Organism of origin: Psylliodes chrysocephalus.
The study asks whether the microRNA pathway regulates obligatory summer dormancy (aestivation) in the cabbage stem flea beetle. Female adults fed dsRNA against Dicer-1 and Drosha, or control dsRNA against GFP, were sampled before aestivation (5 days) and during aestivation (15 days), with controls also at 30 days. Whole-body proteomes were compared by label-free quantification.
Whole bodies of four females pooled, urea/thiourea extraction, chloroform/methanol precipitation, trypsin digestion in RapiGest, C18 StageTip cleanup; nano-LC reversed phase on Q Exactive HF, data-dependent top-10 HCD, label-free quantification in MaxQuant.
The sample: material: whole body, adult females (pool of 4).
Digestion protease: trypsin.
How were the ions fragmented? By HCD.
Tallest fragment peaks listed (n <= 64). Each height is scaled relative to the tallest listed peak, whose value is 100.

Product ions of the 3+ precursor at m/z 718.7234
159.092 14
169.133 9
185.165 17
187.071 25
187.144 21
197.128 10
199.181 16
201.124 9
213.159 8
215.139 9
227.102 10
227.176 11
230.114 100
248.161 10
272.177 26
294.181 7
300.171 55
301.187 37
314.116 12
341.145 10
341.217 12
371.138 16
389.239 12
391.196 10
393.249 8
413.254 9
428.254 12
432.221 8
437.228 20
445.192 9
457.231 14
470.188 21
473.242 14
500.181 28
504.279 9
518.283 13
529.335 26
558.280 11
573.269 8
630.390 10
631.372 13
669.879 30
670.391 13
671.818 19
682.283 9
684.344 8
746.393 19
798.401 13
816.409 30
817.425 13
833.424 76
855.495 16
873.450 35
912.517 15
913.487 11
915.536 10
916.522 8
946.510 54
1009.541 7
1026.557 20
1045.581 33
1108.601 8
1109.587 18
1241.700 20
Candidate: LWIGTMGGPPVVISDIELEK
Chance of being right: 0.99
Could also be: none
PTMs: none
Error: +1.9 ppm
Explained intensity: 39%
Backbone bonds with an ion: 11 of 19
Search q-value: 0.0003
Source protein: Regucalcin (PSYICH_LOCUS7004, A0A9P0CTA7)
Position in protein: 118-137
Protein's organism: Psylliodes chrysocephalus
Stretches of unproven order: L1-W2, G4-G8, P10-V11, L18-K20
Fragment assignments:
159.092	W immonium
272.177	a2
294.181	internal PPV
300.171	b2
389.239	y3
393.249	internal PPVV
413.254	b3
445.192	internal SDIE
518.283	y4
631.372	y5
669.879	y12^2
746.393	y6
798.401	b8-H2O
816.409	b8
833.424	y7
946.510	y8
1045.581	y9
1109.587	b11
1241.700	y11